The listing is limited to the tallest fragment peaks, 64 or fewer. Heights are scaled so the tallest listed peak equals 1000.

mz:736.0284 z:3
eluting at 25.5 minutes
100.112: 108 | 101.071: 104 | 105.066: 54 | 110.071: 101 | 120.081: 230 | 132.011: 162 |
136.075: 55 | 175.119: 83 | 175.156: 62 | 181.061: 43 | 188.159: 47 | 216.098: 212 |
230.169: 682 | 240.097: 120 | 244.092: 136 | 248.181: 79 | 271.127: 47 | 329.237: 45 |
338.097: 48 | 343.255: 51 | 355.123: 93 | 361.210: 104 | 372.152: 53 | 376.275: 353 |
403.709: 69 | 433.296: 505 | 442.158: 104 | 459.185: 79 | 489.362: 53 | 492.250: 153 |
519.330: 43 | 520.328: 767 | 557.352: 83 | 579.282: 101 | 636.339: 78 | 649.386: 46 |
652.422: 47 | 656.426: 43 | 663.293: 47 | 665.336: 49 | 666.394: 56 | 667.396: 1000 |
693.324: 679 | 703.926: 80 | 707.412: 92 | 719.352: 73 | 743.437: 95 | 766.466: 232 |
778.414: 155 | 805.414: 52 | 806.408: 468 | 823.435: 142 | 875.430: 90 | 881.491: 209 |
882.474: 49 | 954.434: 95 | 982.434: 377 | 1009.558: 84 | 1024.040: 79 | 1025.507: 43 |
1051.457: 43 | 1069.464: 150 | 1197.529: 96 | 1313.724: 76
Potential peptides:
1. (+229.16)-MM(+15.99)SNLC(+57.02)SQQDVFSGK(+229.16) (80%)
2. (+229.16)-M(+15.99)MSNLC(+57.02)SQQDVFSGK(+229.16) (15%)
Too few site-determining ions to place the modification firmly.
Species: Gallus gallus; Measured neutral mass: 2205.063 Da
Peaks accounted for, taking the likeliest candidate: {"y1": 376.275, "y2": 433.296, "y3": 520.328, "y4": 667.396, "y5": 766.466, "y6": 881.491, "y7": 1009.558, "y12++": 806.408, "b1": 361.210, "b6": 982.434, "b7": 1069.464, "b8": 1197.529, "y4-H2O": 649.386, "b7-H2O": 1051.457, "a6": 954.434, "internal-SQ": 216.098, "internal-QD": 244.092, "internal-QQD": 372.152, "internal-SQQD": 459.185, "Imm-Q": 101.071, "Imm-F": 120.081, "intact tag": 230.169}

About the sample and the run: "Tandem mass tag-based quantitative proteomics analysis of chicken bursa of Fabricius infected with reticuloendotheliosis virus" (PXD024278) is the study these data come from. The analysed material came from Gallus gallus. Experimental condition: strain: specific-pathogen-free chicken; material: bursa of Fabricius; fraction: 5. Proteins were proteolysed with trypsin. Measured on Q Exactive Plus (HCD).